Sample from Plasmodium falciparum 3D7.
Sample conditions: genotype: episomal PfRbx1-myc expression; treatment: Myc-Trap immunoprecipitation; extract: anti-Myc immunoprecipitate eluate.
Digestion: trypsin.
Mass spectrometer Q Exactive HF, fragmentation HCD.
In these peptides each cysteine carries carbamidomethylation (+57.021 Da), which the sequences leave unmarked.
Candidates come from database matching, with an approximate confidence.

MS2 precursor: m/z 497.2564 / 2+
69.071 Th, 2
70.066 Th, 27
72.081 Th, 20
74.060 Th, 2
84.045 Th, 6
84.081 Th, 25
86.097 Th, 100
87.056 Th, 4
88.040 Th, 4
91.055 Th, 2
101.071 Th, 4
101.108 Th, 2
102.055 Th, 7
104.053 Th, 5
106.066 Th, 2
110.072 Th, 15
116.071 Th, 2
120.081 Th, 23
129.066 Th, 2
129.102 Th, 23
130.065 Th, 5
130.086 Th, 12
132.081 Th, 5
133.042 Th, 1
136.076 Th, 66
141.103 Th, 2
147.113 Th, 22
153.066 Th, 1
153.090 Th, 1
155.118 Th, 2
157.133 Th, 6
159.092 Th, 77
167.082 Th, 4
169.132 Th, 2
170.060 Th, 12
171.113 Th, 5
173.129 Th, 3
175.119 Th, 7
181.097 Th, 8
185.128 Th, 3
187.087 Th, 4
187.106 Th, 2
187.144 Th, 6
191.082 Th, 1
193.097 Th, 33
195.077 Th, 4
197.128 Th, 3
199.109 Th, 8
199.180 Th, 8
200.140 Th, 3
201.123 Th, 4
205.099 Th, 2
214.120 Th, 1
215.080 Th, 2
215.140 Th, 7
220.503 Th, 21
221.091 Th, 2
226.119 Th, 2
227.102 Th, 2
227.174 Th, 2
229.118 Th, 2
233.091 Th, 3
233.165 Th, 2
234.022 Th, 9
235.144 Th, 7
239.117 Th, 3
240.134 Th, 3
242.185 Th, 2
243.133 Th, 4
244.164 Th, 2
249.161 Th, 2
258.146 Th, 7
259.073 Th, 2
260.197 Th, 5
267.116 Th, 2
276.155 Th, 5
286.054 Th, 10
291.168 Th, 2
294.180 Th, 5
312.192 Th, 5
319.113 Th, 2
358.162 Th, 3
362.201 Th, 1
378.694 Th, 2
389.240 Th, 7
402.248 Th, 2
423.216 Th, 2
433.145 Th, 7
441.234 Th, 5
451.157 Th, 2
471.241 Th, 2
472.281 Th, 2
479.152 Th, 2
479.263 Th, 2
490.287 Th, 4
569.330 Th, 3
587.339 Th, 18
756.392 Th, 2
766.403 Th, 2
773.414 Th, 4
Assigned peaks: 147.113 is y1, 276.155 is y2, 389.240 is y3, 490.287 is y4, 587.339 is y5, 773.414 is y6, 221.091 is b2, 129.102 is y1-H2O, 130.086 is y1-NH3, 258.146 is y2-H2O, 472.281 is y4-H2O, 569.330 is y5-H2O, 756.392 is y6-NH3, 193.097 is a2, 171.113 is internal PT-CO, 181.097 is internal PT-H2O, 187.144 is internal TL-CO, 197.128 is internal TL-H2O, 199.109 is internal PT, 215.140 is internal TL, 243.133 is internal LE, 294.180 is internal PTL-H2O, 312.192 is internal PTL, 441.234 is internal PTLE, 70.066 is Imm-P, 74.060 is Imm-T, 84.045 is Imm-E-H2O, 84.081 is Imm-K-NH3, 86.097 is Imm-L/I, 101.108 is Imm-K, 102.055 is Imm-E, 136.076 is Imm-Y, 159.092 is Imm-W
Hits:
1. GYWPTLEK | 99%
PTMs: none
Calculated mass: 992.4967 Da
Error: +1.5 ppm
Matched intensity: 65%
Stretches of unproven order: G1-Y2